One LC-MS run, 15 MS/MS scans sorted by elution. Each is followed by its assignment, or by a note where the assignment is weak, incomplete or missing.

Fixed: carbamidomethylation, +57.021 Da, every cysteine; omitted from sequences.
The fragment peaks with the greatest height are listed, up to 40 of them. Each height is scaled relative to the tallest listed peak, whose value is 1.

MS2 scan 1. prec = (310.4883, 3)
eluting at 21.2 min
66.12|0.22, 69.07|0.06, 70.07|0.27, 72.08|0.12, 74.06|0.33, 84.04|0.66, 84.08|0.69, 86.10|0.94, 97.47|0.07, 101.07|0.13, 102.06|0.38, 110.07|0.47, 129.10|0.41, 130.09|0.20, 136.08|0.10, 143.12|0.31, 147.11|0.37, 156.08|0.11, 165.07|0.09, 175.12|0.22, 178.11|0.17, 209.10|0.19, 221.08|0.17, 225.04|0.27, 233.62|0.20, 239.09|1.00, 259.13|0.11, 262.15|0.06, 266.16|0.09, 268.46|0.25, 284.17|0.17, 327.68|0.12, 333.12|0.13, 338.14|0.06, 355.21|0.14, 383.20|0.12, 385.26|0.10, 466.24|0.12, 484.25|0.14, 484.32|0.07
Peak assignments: 147.11 (y1 +K); 74.06 (y1++); 284.17 (y2 +H); 355.21 (y3 +A); 178.11 (y3++); 484.25 (y4 +E); 327.68 (y6++ +GL); 333.12 (b3 +M[+15.9949]QG); 129.10 (y1-H2O); 130.09 (y1-NH3); 266.16 (y2-H2O); 466.24 (y4-H2O); 233.62 (y4-H2O++); 383.20 (y7-NH3++); 338.14 (internal EAH); 84.04 (imm(E-H2O)); 84.08 (imm(K-NH3)); 86.10 (imm(L/I)); 101.07 (imm(Q)); 102.06 (imm(E)); 110.07 (imm(H))
Proposed peptide: M[+15.9949]QGLEAHK
Confidence: 0.99
Competing matches: none found
From protein: Tricarboxylate transport protein, mitochondrial (Slc25a1, Q8JZU2); Neutral mass: 928.443 Da

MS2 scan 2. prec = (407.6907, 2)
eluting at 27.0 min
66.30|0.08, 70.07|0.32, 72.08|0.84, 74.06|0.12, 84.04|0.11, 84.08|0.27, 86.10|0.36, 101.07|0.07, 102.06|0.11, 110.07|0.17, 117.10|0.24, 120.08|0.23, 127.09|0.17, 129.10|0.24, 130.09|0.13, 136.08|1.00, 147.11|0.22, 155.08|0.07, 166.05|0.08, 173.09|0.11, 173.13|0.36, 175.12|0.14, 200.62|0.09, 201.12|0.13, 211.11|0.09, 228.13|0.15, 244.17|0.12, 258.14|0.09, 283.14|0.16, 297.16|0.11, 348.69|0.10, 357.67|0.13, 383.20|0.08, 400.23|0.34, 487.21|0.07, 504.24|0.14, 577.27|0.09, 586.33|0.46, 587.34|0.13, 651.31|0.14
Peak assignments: nothing assigned
Proposed peptide: none found
Neutral mass: 813.367 Da

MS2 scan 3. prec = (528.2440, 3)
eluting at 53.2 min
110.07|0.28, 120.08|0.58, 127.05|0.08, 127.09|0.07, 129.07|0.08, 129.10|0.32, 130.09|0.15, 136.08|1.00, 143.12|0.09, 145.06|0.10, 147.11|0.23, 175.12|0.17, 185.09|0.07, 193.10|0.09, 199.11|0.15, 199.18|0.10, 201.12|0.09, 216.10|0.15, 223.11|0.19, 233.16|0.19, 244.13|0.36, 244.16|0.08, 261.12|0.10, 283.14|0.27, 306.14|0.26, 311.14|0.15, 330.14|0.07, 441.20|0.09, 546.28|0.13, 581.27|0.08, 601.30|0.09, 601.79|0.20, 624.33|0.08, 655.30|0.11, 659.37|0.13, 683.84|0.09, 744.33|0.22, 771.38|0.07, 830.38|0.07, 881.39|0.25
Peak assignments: 175.12 (y1 +R); 581.27 (y4 +ENY); 744.33 (y5 +Y); 881.39 (y6 +H); 441.20 (y6++); 110.07 (imm(H)); 136.08 (imm(Y))
Proposed peptide: DVTRETHYENYR
Confidence: 0.80
Competing matches: none found
Neutral mass: 1581.710 Da

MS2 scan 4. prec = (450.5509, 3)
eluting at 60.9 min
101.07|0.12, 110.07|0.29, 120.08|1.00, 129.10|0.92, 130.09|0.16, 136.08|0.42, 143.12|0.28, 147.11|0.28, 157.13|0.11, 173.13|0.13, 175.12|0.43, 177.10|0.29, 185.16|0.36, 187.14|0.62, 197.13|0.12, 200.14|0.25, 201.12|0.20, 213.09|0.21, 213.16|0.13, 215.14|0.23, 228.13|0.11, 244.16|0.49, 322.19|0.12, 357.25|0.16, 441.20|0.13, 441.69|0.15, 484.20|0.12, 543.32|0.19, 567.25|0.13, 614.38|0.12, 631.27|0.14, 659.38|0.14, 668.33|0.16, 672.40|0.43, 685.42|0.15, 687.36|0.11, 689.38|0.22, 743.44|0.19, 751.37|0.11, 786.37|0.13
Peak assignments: nothing assigned
Proposed peptide: unassigned
Neutral mass: 1348.631 Da

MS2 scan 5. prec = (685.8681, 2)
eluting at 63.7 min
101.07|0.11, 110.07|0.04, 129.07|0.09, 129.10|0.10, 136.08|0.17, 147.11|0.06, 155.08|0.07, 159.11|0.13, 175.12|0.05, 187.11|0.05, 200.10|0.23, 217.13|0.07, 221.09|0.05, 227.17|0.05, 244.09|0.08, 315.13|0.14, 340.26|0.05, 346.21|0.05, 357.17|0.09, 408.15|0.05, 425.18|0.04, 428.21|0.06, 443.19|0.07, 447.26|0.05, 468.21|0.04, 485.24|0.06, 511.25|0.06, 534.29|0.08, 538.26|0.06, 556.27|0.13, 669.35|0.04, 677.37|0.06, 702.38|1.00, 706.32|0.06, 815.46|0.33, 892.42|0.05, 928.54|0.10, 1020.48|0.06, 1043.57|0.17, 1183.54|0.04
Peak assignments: nothing assigned
Proposed peptide: none found
Neutral mass: 1369.722 Da

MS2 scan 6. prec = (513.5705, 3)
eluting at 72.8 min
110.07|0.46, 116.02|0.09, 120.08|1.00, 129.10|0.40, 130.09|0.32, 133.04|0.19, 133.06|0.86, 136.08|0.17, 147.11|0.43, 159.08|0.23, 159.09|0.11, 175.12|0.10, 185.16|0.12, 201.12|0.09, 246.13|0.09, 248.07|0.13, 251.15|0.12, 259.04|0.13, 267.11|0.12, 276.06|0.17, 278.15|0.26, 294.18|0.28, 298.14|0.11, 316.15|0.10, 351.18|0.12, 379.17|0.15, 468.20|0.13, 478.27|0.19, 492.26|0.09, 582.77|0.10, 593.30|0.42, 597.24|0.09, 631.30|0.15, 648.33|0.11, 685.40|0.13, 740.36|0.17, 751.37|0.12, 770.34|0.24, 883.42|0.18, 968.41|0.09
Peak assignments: nothing assigned
Proposed peptide: no peptide assigned
Neutral mass: 1537.690 Da

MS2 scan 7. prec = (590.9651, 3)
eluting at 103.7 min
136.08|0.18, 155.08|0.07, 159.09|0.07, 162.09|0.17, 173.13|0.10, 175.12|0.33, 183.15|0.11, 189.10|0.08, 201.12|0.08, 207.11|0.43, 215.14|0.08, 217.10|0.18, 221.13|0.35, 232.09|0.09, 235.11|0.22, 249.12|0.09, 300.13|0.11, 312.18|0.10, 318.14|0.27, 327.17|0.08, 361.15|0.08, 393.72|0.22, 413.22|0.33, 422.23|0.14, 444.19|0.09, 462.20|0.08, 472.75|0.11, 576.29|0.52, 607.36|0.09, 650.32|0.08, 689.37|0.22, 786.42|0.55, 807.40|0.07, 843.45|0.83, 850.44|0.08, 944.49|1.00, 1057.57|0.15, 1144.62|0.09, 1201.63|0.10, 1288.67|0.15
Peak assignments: 175.12 (y1 +R); 312.18 (y2 +H); 413.22 (y3 +T); 576.29 (y4 +Y); 689.37 (y5 +L); 786.42 (y6 +P); 393.72 (y6++); 843.45 (y7 +G); 422.23 (y7++); 944.49 (y8 +T); 472.75 (y8++); 1057.57 (y9 +I); 1144.62 (y10 +S); 1201.63 (y11 +G); 1288.67 (y12 +S); 235.11 (b2 +FS); 217.10 (b2-H2O); 318.14 (b3-H2O); 155.08 (internal GP); 173.13 (internal SI-CO); 201.12 (internal SI); 215.14 (internal IT); 221.13 (internal TF-CO); 232.09 (internal SGS); 249.12 (internal TF); 136.08 (imm(Y))
Proposed peptide: FSTFSGSITGPLYTHR
Confidence: 0.99
Competing matches: none found
From protein: Neurofilament medium polypeptide (Nefm, P08553); Neutral mass: 1769.873 Da

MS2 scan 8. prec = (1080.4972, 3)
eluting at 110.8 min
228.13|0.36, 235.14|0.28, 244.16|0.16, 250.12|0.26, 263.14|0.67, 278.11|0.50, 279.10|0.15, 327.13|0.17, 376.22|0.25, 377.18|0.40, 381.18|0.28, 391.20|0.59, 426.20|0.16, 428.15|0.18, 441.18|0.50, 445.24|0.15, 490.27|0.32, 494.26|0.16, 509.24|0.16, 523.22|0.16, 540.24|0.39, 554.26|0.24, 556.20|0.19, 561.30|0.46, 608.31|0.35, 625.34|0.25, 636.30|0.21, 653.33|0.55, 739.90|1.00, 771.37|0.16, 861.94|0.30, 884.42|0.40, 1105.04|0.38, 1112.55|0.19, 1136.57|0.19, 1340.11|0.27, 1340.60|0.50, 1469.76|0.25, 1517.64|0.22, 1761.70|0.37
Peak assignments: 561.30 (y5); 1112.55 (y10); 739.90 (y13++ +LPR); 861.94 (y15++ +ED); 1517.64 (b12); 1761.70 (b14 +ED)
Proposed peptide: MENVDVRDEWQDEDLPRPLPEDTGVER
Confidence: 0.60
Competing matches: none found
Neutral mass: 3238.470 Da

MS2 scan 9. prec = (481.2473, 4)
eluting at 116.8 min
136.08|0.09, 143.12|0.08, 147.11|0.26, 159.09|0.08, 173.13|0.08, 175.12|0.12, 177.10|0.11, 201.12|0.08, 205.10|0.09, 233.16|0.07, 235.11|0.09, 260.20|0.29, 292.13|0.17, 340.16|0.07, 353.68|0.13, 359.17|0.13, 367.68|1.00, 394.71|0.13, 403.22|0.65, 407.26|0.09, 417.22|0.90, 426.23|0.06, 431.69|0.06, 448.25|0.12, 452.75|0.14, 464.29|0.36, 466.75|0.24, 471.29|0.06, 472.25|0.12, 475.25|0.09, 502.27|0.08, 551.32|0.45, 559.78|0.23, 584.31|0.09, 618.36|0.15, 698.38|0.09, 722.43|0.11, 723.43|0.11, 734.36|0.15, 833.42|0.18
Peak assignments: nothing assigned
Proposed peptide: unknown
Neutral mass: 1920.960 Da

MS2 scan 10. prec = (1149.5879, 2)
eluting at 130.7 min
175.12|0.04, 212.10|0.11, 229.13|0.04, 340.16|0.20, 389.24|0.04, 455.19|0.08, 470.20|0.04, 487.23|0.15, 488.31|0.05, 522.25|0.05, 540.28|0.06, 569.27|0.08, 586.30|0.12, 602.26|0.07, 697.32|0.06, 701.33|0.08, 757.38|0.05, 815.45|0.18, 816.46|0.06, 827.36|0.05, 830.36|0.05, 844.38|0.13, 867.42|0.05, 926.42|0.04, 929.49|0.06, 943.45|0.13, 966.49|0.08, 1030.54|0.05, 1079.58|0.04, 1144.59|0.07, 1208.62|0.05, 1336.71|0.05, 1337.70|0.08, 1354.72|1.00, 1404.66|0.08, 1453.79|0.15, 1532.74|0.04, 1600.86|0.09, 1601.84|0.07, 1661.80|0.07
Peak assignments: nothing assigned
Proposed peptide: no confident match
Neutral mass: 2297.161 Da

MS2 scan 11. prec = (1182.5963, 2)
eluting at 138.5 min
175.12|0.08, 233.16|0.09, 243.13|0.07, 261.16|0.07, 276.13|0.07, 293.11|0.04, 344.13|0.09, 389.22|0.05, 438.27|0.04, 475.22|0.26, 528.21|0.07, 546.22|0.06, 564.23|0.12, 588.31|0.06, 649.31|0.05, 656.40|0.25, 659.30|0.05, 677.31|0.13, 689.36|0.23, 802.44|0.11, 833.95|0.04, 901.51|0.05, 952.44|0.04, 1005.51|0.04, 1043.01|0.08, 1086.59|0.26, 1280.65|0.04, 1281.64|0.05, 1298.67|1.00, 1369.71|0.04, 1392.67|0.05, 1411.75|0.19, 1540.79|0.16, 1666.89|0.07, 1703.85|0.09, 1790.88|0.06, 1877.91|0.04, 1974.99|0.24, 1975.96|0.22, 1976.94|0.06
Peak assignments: nothing assigned
Proposed peptide: unidentified
Neutral mass: 2363.178 Da

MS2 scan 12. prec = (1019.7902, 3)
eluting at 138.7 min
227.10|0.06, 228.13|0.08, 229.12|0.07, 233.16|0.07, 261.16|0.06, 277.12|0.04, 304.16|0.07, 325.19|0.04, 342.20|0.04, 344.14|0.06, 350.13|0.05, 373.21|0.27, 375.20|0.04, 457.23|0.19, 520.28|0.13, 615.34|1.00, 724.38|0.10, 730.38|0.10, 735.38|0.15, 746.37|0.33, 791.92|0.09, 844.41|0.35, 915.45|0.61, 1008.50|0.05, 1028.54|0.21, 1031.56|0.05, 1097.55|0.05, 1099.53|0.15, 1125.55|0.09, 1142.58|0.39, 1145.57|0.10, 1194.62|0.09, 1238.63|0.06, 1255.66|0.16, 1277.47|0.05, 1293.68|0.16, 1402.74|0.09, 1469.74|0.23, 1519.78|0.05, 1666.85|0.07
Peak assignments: nothing assigned
Proposed peptide: unidentified
Neutral mass: 3056.349 Da
Seems to contain ions of: LDLDLPVQHYVPEFPEK, 2+, precursor 1020.03. Ions: 229.12 (b2); 342.20 (b3); 373.21 (y3); 457.23 (b4); 520.28 (y4); 746.37 (y6); 1008.50 (y8); 1031.56 (b9); 1145.57 (y9); 1194.62 (b10); 1293.68 (b11); 1469.74 (y12); 1519.78 (b13); 1666.85 (b14)

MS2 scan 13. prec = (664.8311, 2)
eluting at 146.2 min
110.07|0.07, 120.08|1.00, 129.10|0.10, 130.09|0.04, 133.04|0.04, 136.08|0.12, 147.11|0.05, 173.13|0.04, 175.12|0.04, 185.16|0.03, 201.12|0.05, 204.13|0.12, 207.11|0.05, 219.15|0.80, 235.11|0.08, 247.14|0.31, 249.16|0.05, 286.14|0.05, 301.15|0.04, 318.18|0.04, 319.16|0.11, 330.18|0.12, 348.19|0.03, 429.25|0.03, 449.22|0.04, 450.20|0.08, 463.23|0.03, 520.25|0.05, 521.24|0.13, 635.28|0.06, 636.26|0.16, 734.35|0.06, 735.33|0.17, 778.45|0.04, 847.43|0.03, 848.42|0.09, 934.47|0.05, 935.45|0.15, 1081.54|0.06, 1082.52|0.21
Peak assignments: nothing assigned
Proposed peptide: unassigned
Neutral mass: 1327.648 Da

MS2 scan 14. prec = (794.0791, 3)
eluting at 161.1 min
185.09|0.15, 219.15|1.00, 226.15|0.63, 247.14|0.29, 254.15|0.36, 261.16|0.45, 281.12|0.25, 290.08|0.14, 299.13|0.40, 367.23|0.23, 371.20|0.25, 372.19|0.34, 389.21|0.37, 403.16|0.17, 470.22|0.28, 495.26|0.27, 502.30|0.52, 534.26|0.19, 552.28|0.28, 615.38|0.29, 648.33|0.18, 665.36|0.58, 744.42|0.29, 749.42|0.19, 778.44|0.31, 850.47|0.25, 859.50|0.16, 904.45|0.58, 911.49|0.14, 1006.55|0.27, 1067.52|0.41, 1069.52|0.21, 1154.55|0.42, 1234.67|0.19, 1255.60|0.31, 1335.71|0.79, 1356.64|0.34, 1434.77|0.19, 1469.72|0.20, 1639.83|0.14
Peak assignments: 261.16 (y2 +NK); 389.21 (y3 +Q); 502.30 (y4 +L); 615.38 (y5 +L); 744.42 (y6 +E); 904.45 (y7 +C); 1067.52 (y8 +Y); 534.26 (y8++); 1154.55 (y9 +S); 1255.60 (y10 +T); 1356.64 (y11 +T); 1469.72 (y12 +L); 1639.83 (y14 +GI); 247.14 (b2 +FV); 911.49 (b9); 371.20 (y3-H2O); 372.19 (y3-NH3); 219.15 (a2); 185.09 (internal PS); 254.15 (internal PVG); 281.12 (internal PSN-H2O); 290.08 (internal CE); 299.13 (internal PSN); 367.23 (internal PVGI); 403.16 (internal CEL); 495.26 (internal PSNPV); 552.28 (internal PSNPVG)
Proposed peptide: FVPSNPVGILTTSYCELLQNK
Confidence: 0.99
Competing matches: none found
From protein: Protein phosphatase PTC7 homolog (Pptc7, Q6NVE9); Neutral mass: 2379.215 Da

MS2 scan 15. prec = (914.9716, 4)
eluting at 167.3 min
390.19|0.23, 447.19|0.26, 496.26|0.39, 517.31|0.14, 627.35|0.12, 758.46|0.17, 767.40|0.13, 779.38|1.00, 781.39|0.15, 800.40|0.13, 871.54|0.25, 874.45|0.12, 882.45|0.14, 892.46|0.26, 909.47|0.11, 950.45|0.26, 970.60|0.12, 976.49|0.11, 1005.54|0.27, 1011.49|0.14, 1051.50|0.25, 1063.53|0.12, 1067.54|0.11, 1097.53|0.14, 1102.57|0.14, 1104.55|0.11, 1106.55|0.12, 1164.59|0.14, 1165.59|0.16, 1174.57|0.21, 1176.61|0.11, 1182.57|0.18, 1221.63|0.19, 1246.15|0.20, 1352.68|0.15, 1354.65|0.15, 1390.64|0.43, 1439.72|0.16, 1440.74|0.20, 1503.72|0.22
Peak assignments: nothing assigned
Proposed peptide: no reliable match
Neutral mass: 3655.857 Da

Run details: Organism: Mus musculus. The sample: genotype: wild type. Digestion protease: trypsin. Instrument = Q Exactive Plus; fragmentation = HCD.